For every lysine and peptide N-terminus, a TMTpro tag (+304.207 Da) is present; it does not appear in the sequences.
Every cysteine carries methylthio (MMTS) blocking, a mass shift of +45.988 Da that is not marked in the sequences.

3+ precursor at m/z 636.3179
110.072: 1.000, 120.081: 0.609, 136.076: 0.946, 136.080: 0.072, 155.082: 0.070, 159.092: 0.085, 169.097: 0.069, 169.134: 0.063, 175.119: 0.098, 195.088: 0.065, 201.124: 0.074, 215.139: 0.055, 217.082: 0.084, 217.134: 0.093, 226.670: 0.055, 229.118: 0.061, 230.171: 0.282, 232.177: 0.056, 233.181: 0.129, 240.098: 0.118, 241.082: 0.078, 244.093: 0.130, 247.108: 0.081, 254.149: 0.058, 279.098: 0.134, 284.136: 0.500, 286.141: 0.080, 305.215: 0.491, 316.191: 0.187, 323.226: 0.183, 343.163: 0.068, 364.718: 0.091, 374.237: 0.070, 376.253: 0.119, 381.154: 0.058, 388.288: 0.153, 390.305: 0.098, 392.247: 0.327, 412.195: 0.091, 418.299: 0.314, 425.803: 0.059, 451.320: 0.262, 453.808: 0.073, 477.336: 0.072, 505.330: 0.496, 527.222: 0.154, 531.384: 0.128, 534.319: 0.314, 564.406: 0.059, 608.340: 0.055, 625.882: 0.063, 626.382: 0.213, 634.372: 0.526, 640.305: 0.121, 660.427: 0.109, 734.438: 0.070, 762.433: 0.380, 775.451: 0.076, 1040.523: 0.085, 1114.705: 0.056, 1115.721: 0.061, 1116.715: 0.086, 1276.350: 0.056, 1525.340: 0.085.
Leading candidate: SLEQYDQVLDGAHGA
Assignment confidence: very strong
Other possibilities: n/a
Formula: C76[13C]7H128N20[15N]2O29 | Calculated mass: 1905.9393 Da | Intensity explained: 54% | Backbone bonds with an ion: 9 of 14 | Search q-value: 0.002 | Protein match: Epidermal growth factor receptor substrate 15-like 1 (EPS15L1, Q9UBC2) | Specificity: one end was not made by the enzyme
Peak assignments:
ion	m/z
Imm-H	110.07
Imm-Y	136.08
b3	634.37
y3	284.14
b2	505.33
tag ion	305.22
b4	762.43
b1	392.25
y6	527.22
internal YD	279.10
internal DQ	244.09
y7	640.31
y5	412.20
b6	1040.52
internal LDG	286.14
internal LD-CO	201.12
a2	477.34
a4	734.44
internal DQV	343.16
internal HG	195.09
internal LD	229.12
internal DGAH	381.15

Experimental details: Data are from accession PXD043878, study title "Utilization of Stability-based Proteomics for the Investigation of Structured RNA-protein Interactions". The specimen is from Homo sapiens. The digest was prepared with trypsin. The instrument was Orbitrap Exploris 480, and the fragmentation method was HCD.